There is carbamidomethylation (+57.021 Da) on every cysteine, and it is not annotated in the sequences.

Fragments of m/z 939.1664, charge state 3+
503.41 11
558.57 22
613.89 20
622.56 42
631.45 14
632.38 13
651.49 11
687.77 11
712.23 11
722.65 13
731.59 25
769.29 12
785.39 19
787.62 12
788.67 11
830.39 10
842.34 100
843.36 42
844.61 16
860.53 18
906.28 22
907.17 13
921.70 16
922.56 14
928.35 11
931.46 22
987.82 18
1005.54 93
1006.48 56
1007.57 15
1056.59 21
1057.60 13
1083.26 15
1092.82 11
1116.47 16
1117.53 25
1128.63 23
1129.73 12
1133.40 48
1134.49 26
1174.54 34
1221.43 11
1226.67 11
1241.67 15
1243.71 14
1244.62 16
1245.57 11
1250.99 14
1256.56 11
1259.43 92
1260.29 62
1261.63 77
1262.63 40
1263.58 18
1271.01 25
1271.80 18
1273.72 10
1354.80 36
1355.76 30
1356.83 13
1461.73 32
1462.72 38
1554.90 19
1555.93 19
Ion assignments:
632.38,y5
785.39,y6
842.34,y7
1005.54,y8
503.41,y8++
1133.40,y9
1261.63,y10
631.45,y10++
1461.73,y12
731.59,y12++
1083.26,y18++
1259.43,y22++
651.49,b7
1128.63,b11
1241.67,b12
1354.80,b13
1554.90,b15
906.28,b17++
987.82,b18++
1092.82,b20++
1221.43,b22++
1271.01,b23++
1244.62,y10-NH3
843.36,y7 M+1
1006.48,y8 M+1
1129.73,b11 M+1
1134.49,y9 M+1
1245.57,y10-NH3 M+1
1262.63,y10 M+1
1355.76,b13 M+1
1555.93,b15 M+1
Putative peptide: GLKPGVVYEGQLISIQQYGH[+15.9949]QEVTR
Posterior probability: 85%
PTMs: oxidation on H20
Elemental formula: C125H199N35O39
Calculated monoisotopic mass: 2814.4664 Da
Matched intensity: 62%
Bond coverage: 13 of 24
Protein match: Fibronectin (FN1, P02751)
Organism: Homo sapiens
Residues whose order the peaks leave open: G1-K3, P4-V7, Y8-Q11, S14-I15, Q21-E22, T24-R25

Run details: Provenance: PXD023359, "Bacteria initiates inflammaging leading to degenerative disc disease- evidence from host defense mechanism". Organism: Homo sapiens. Sample details: clinical group: herniated disc. enzyme=trypsin. Fragmentation was carried out by CID, with LTQ Orbitrap Velos as the instrument. Fragment m/z values are accurate only to about 0.5.